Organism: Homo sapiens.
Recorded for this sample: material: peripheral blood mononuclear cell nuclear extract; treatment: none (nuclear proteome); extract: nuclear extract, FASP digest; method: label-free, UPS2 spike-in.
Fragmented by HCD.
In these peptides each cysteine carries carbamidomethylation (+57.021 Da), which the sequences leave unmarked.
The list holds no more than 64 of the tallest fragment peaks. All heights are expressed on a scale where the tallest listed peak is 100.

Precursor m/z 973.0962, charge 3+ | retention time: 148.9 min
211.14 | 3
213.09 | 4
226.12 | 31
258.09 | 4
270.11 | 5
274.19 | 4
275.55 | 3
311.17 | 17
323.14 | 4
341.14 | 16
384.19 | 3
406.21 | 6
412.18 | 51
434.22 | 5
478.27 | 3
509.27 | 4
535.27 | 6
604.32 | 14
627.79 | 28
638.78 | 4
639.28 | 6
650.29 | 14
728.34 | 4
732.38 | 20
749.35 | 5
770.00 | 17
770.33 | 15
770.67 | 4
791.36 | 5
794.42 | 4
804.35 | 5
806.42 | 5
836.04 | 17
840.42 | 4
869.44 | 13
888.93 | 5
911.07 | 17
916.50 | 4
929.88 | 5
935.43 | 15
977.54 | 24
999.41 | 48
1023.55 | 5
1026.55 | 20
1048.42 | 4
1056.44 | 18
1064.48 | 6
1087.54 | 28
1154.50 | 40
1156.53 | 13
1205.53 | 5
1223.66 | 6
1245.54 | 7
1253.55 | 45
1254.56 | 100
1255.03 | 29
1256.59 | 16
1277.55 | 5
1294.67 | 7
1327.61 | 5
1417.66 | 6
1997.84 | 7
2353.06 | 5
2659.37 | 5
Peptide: ADPGAPTPVNPCCYYPCQHQGICVR
Match confidence: 99%
Not ruled out: -
Modifications: only the fixed ones | Molecular formula: C123H185N37O38S4 | Monoisotopic mass: 2916.2564 Da | Precursor mass error: +3.5 ppm | Intensity explained: 59% | Backbone bonds with an ion: 13 of 24 | Protein: Prostaglandin G/H synthase 1 (PTGS1, P23219) | Residues: 24-48 | Observed mass: 2916.267 Da | Residues the ladder does not order: A1-D2, P3-G4, P6-T7, P8-V9, P11-Y14, P16-Q18, G21-I22, V24-R25
Peaks accounted for:
211.14 | 3 "none"
213.09 | 4 "internal DP"
226.12 | 31 "internal PGA"
258.09 | 4 "internal PC"
270.11 | 5 "internal DPG"
274.19 | 4 "y(2)"
275.55 | 3 "none"
311.17 | 17 "internal PVN"
323.14 | 4 "b(4)-18"
341.14 | 16 "b(4)"
384.19 | 3 "a(5)"
406.21 | 6 "none"
412.18 | 51 "b(5)"
434.22 | 5 "y(3)"
478.27 | 3 "none"
509.27 | 4 "internal PTPVN"
535.27 | 6 "none"
604.32 | 14 "y(5)"
627.79 | 28 "y(10)^2"
638.78 | 4 "none"
639.28 | 6 "none"
650.29 | 14 "none"
728.34 | 4 "none"
732.38 | 20 "y(6)"
749.35 | 5 "none"
770.00 | 17 "none"
770.33 | 15 "none"
770.67 | 4 "none"
791.36 | 5 "none"
794.42 | 4 "none"
804.35 | 5 "none"
806.42 | 5 "none"
836.04 | 17 "none"
840.42 | 4 "none"
869.44 | 13 "y(7)"
888.93 | 5 "none"
911.07 | 17 "y(23)^3"
916.50 | 4 "none"
929.88 | 5 "none"
935.43 | 15 "none"
977.54 | 24 "none"
999.41 | 48 "y(15)^2"
1023.55 | 5 "none"
1026.55 | 20 "none"
1048.42 | 4 "none"
1056.44 | 18 "y(16)^2"
1064.48 | 6 "none"
1087.54 | 28 "none"
1154.50 | 40 "y(18)^2"
1156.53 | 13 "none"
1205.53 | 5 "none"
1223.66 | 6 "none"
1245.54 | 7 "none"
1253.55 | 45 "y(20)^2"
1254.56 | 100 "y(10)"
1255.03 | 29 "none"
1256.59 | 16 "none"
1277.55 | 5 "none"
1294.67 | 7 "none"
1327.61 | 5 "none"
1417.66 | 6 "y(11)"
1997.84 | 7 "y(15)"
2353.06 | 5 "none"
2659.37 | 5 "none"